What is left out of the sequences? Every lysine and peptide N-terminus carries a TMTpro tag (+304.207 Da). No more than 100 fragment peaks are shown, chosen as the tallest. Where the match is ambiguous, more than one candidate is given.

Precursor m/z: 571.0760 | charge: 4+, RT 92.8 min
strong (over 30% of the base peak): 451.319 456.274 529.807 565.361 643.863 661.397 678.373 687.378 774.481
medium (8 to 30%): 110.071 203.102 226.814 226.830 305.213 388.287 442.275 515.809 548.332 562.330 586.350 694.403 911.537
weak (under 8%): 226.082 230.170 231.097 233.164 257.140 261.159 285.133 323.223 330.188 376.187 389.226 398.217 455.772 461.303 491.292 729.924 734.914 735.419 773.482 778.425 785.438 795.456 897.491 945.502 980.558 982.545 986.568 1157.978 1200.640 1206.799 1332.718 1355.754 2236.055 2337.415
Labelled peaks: 451.319 [y_1+ +K], 565.361 [y_2+ +N], 694.403 [y_3+ +E], 795.456 [y_4+ +T], 491.292 [b_1+ +W], 562.330 [b_2+ +A], 661.397 [b_3+ +V], 774.481 [b_4+ +I], 911.537 [b_5+ +H], 456.274 [b_5++], 529.807 [b_6++ +F], 586.350 [b_7++ +I], 643.863 [b_8++ +D], 687.378 [b_9++ +S], 548.332 [y_2-NH3+], 778.425 [y_4-NH3+], 389.226 [y_4-H2O++], 678.373 [b_9-H2O++], 734.914 [b_10-H2O++], 785.438 [b_11-H2O++], 203.102 [internal TE-CO], 231.097 [internal TE], 233.164 [internal FI-CO], 257.140 [internal HF-CO], 261.159 [internal FI], 285.133 [internal HF], 376.187 [internal FID], 398.217 [internal IHF], 110.071 [H immonium], 305.213 [cleaved tag], 735.419 [b_10-H2O++ isotope]
Best candidate: WAVIHFIDSITENK
Chance of being right: 99%
PTMs: only the fixed ones; Elemental formula: C94[13C]14H167N21[15N]4O28; Monoisotopic mass: 2280.2763 Da; Share of listed intensity explained: 87%; Bond coverage: 13 of 13; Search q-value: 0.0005; Protein's organism: Bdellovibrio bacteriovorus; Observed mass: 2280.275 Da; Order not shown by the fragments: none

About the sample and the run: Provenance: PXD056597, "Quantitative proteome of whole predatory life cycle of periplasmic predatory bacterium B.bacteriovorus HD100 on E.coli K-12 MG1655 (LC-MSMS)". This sample is of Bdellovibrio bacteriovorus HD100 origin. Recorded for this sample: strain: HD100 and K-12 MG1655; material: cell pellet; genotype: wild type; medium: Ca/HEPES buffer. The enzyme used for digestion was trypsin. Instrument of acquisition: Orbitrap Fusion Lumos.